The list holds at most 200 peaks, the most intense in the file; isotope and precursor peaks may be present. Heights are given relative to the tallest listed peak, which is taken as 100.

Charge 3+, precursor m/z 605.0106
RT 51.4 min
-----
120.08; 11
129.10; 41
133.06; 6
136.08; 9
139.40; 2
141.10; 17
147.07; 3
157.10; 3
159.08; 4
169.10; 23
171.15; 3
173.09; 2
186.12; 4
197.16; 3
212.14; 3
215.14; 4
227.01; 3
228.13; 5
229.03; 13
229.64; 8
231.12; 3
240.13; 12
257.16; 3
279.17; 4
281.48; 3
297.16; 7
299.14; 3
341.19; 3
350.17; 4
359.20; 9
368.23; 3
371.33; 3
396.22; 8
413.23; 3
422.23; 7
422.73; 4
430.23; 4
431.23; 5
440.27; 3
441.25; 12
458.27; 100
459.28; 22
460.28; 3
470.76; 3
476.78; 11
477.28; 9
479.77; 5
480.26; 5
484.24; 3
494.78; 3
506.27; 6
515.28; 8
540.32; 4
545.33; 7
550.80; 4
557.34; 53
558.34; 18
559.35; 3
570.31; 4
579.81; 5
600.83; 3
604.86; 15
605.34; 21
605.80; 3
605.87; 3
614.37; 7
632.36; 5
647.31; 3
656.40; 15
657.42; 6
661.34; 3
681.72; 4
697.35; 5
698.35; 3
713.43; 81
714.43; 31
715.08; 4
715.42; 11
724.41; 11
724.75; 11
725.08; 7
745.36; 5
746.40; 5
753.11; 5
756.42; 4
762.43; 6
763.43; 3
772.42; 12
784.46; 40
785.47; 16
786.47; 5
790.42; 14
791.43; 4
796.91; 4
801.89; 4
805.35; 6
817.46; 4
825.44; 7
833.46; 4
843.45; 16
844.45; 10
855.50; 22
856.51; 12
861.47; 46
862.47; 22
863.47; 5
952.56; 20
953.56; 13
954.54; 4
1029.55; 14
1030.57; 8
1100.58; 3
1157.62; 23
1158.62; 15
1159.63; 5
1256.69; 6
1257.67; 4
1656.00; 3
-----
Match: KTTTLSGTAPAAGVVPSRV - very strong, 99%
Mods: none
Molecular formula: C78H137N23O26
Error: -0.3 ppm
Intensity explained: 72%
Backbone bonds with an ion: 10 of 18
Protein: Microtubule-associated protein 4 (MAP4, P27816)
Organism: Homo sapiens
Peak labels: internal AP-CO = 141.10; b3-H2O²⁺ = 157.10; internal GT = 159.08; internal AP = 169.10; internal TA = 173.09; b2-H2O = 212.14; internal TL = 215.14; internal AGV = 228.13; y4²⁺ = 229.64; internal APA = 240.13; y2-NH3 = 257.16; y5²⁺ = 279.17; internal PAAG = 297.16; internal PAAGV = 396.22; b9-H2O²⁺ = 422.23; b9-H2O²⁺ 13C = 422.73; b9²⁺ = 431.23; y4-H2O = 440.27; y4-NH3 = 441.25; y4 = 458.27; y4 13C = 459.28; y4 13C2 = 460.28; b10-H2O²⁺ = 470.76; y10²⁺ = 476.78; y10²⁺ 13C = 477.28; b10²⁺ = 479.77; b11-H2O²⁺ = 506.27; b11²⁺ = 515.28; y5-NH3 = 540.32; b5 = 545.33; b12²⁺ = 550.80; y5 = 557.34; y5 13C = 558.34; y5 13C2 = 559.35; b13-H2O²⁺ = 570.31; b6 = 632.36; y6 = 656.40; y7 = 713.43; y7 13C = 714.43; b8-H2O = 772.42; y8 = 784.46; y8 13C = 785.47; y8 13C2 = 786.47; b8 = 790.42; b8 13C = 791.43; b9-H2O = 843.45; b9-H2O 13C = 844.45; y9 = 855.50; y9 13C = 856.51; b9 = 861.47; b9 13C = 862.47; b9 13C2 = 863.47; y10 = 952.56; y10 13C = 953.56; b11 = 1029.55; b11 13C = 1030.57; b12 = 1100.58; b13 = 1157.62; b13 13C = 1158.62; b13 13C2 = 1159.63; b14 = 1256.69

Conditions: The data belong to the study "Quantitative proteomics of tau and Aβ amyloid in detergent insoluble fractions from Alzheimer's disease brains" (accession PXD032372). Origin (species): Homo sapiens. Conditions of this sample: material: frontal cortex; clinical group: Alzheimer's disease. Proteins were cut into peptides with Lys-N. Acquired on Orbitrap Eclipse with HCD.